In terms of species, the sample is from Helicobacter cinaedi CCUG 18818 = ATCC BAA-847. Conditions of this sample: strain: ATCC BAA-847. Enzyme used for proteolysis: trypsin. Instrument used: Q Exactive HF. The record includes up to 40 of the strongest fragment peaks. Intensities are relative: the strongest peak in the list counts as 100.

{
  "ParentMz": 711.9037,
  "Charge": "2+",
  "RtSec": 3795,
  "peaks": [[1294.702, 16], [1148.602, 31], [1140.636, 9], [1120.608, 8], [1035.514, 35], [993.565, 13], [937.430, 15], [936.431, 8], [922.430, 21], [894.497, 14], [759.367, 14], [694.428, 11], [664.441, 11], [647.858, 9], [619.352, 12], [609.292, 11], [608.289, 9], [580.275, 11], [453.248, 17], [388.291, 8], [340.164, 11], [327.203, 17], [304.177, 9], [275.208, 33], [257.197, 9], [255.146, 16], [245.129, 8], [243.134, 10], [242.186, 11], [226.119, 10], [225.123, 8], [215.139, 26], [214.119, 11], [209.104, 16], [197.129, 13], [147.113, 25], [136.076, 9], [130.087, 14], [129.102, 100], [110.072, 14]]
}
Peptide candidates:
1) KGPFVDDYLIKK (confident)
PTMs: none; Formula: C68H107N15O18; Calculated monoisotopic mass: 1421.7919 Da; Precursor error: +0.7 ppm; Cleavages seen: 10 of 11; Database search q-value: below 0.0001; From protein: Small ribosomal subunit protein uS19 (rpsS, A0AAI8MMW0); Protein positions: 7-18; Species: Helicobacter cinaedi
Peak labels:
y1-H2O	129.10
b9	1035.51
y2	275.21
b10	1148.60
y1	147.11
b8	922.43
y11	1294.70
y7	894.50
y1-NH3	130.09
b7	759.37
y8	993.57
y10^2	619.35
y5	664.44
int IK	242.19
imm(Y)	136.08
y11^2	647.86
y9	1140.64
y2-H2O	257.20
a10	1120.61
y3	388.29
int PF	245.13